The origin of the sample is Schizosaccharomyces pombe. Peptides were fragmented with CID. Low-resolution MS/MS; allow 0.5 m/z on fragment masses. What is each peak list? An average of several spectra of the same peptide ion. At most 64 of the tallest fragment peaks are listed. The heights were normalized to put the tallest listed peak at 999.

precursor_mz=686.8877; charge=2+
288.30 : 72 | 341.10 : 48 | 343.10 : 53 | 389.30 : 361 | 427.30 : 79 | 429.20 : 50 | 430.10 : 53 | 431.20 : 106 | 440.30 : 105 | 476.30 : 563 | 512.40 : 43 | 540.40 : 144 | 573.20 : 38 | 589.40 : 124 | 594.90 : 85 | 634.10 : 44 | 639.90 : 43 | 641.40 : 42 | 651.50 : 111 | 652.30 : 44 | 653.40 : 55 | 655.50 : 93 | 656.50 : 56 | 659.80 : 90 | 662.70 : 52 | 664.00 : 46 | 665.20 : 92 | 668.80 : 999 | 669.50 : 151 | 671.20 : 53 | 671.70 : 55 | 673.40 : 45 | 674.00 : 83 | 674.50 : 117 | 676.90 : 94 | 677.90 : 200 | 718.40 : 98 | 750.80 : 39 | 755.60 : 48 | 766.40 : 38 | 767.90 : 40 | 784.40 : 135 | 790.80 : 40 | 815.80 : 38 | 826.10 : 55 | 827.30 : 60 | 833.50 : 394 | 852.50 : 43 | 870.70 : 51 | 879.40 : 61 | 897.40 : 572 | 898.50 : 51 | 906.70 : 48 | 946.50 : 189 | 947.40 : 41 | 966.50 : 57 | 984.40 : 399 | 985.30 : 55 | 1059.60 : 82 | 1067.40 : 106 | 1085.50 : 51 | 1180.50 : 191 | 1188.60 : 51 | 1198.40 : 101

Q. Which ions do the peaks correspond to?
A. [(288.30, "y2 +LR"), (389.30, "y3 +T"), (476.30, "y4 +S"), (589.40, "y5 +L"), (718.40, "y6 +E"), (833.50, "y7 +D"), (946.50, "y8 +L"), (1059.60, "y9 +L"), (1188.60, "y10 +E"), (594.90, "y10++"), (651.50, "y11++ +I"), (427.30, "b4"), (540.40, "b5 +L"), (655.50, "b6 +D"), (784.40, "b7 +E"), (897.40, "b8 +L"), (984.40, "b9 +S"), (1085.50, "b10 +T"), (766.40, "b7-H2O"), (879.40, "b8-H2O"), (966.50, "b9-H2O"), (1067.40, "b10-H2O"), (1180.50, "b11-H2O"), (512.40, "a5"), (677.90, "parent-H2O++"), (898.50, "b8 iso1"), (947.40, "y8 iso1"), (985.30, "b9 iso1")]

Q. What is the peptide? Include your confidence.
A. {"AIELLDELSTLR": "99%"}

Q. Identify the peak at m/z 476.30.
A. m/z 476.30 is labelled y4, which refers to the last 4 residues (STLR), charge 1+.

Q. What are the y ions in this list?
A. y2, y3, y4, y5, y6, y7, y8, y9, y10 and y11.

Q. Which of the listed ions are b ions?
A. b4, b5, b6, b7, b8, b9 and b10.

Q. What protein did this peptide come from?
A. GTPase-activating protein (gap1, P33277), residues 562 to 573.